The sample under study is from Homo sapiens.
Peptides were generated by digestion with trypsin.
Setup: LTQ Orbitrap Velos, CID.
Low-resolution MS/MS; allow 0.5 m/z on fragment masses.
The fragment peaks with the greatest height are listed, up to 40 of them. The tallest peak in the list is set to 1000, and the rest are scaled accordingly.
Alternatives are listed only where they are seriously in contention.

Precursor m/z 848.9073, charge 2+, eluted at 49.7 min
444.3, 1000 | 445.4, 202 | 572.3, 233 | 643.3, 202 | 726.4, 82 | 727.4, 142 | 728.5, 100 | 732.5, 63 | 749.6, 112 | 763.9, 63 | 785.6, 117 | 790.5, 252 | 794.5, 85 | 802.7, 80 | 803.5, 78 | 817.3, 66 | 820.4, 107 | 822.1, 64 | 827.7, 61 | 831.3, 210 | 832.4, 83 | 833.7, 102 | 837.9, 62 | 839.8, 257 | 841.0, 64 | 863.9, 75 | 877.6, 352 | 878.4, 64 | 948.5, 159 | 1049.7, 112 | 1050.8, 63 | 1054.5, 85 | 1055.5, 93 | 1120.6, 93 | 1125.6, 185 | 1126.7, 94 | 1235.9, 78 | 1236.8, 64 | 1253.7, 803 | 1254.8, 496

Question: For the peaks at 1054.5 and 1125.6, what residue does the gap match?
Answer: Between the peaks lies a gap of 71.1, matching alanine (A), for which the residue mass is 71.0.

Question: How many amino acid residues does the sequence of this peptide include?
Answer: The peptide is 16 residues long.

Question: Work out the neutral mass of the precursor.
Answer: Using (m/z − 1.00728) × 2, the mass is 1695.800 Da.

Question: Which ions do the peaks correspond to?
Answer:
444.3 → y4
572.3 → y5 +Q
643.3 → y6 +A
790.5 → y7 +M(+15.99)
877.6 → y8 +S
948.5 → y9 +A
1049.7 → y10 +T
1120.6 → y11 +A
749.6 → b7
820.4 → b8 +A
1054.5 → b10 +SM(+15.99)
1125.6 → b11 +A
1253.7 → b12 +Q
726.4 → y14-H2O++
732.5 → b7-NH3
839.8 → p-H2O++
445.4 → y4 M+1
878.4 → y8 M+1
1050.8 → y10 M+1
1126.7 → b11 M+1
1254.8 → b12 M+1

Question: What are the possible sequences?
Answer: {"NLMAFATASM(+15.99)AQPATR": "high"}

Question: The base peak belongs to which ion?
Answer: m/z 444.3 is due to y4, that is, the last 4 residues (PATR), charge 1+.

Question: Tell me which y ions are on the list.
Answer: y4, y5, y6, y7, y8, y9, y10 and y11.

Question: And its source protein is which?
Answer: Ribonuclease P protein subunit p25 (RPP25, Q9BUL9), residues 48 to 63.

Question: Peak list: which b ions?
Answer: b7, b8, b10, b11 and b12.